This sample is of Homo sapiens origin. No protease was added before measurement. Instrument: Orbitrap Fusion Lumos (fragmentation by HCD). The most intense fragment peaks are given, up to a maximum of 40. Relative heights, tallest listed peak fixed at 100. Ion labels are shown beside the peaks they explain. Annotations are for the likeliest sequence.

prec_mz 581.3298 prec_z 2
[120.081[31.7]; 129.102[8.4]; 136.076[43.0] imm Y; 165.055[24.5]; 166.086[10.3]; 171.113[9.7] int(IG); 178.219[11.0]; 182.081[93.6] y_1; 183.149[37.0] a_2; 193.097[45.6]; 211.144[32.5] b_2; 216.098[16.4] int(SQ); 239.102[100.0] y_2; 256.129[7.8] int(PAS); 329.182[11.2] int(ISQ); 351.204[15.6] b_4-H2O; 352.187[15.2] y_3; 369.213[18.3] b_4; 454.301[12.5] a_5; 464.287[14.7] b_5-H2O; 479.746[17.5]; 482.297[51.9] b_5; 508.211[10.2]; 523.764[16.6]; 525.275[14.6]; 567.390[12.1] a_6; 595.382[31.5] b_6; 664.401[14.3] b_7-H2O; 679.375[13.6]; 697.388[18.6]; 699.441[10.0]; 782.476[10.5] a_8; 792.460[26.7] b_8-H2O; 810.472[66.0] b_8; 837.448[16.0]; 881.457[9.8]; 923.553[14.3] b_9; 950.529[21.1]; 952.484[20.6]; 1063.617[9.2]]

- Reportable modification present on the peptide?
  The answer is no.

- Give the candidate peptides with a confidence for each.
  1) LPASLISQIGY, probability 0.99